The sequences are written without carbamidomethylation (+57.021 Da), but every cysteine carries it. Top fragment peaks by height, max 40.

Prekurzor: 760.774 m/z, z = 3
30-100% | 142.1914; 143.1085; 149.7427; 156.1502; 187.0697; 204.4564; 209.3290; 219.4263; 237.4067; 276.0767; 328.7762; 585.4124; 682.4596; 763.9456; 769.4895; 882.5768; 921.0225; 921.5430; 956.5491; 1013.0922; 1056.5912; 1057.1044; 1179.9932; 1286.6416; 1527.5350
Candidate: APSIALGFRDAADLLSPLALLR
Reliability: 90%
Competing matches: -
Modifications: none
Elemental formula: C104H174N28O29
Calculated mass: 2279.3002 Da
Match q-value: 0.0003
Source protein: Major facilitator superfamily domain-containing protein 10 (MFSD10, Q14728)
Position in protein: 232-253
Organism: Homo sapiens
Neutral mass: 2279.300 Da
Residues the ladder does not order: A1-S3, L6-L14, L18-R22
Peak identities: 585.4124 [y5]; 682.4596 [y6 +P]; 769.4895 [y7 +S]; 882.5768 [y8 +L]; 921.0225 [y17^2]; 956.5491 [y18^2 +A]; 1013.0922 [y19^2 +I]

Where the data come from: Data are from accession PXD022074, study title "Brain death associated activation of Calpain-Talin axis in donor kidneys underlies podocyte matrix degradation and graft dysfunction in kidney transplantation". The biological material was derived from Homo sapiens. Sample details: run type: fraction series; material: kidney cortex biopsy, pooled; fraction: gel slice 03. Proteolysis was carried out with trypsin. Run on Q Exactive HF.